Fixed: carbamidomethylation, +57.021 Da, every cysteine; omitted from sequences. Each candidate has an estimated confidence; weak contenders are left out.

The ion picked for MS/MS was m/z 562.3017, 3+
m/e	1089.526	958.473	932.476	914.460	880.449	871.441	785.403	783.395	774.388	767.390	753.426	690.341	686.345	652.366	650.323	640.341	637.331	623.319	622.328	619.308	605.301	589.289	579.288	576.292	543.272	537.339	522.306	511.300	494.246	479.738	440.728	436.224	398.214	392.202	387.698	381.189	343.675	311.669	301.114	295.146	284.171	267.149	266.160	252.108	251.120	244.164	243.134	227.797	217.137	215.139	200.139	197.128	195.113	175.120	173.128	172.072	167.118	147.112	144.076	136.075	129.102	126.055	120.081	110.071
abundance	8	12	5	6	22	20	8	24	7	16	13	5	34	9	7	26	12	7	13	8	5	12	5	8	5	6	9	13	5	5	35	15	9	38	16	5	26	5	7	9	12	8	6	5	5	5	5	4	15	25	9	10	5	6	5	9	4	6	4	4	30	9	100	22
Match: EIAKLDDFLELNHK [high, 99%]
Modifications: none | Monoisotopic mass: 1683.8832 Da | Precursor mass error: +0.1 ppm | Source protein: Ubiquitin-like domain-containing CTD phosphatase 1 (Ublcp1, Q8BGR9) | Position in protein: 293-306 | Residues whose order the peaks leave open: E1-I2, A3-K4, L5-D7
Assignments: {"imm. F": 120.08, "y1-H2O": 129.10, "y5": 640.34, "a2": 215.14, "imm. H": 110.07, "b7-H2O": 767.39, "y10++": 622.33, "y4": 511.30, "y6": 753.43, "y2": 284.17, "y3": 398.21, "b6-H2O": 652.37, "y2-NH3": 267.15, "b7": 785.40, "y5-NH3": 623.32, "y2-H2O": 266.16, "y1": 147.11, "b5-H2O": 537.34, "b8-H2O": 914.46, "b2": 243.13, "b8": 932.48, "y3-NH3": 381.19, "y5-H2O++": 311.67, "b10-NH3++": 579.29}
Likely also present: NGEFFMSPHDFVTR (3+, m/z 561.92): b2 172.07, y1 175.12, b3 301.11, y4 522.31, y5 637.33, y6 774.39, y7 871.44, y8 958.47

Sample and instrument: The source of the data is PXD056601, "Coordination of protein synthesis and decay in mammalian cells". Sample: Mus musculus. Digestion: trypsin. Spectra from Orbitrap Exploris 480, fragmentation method HCD.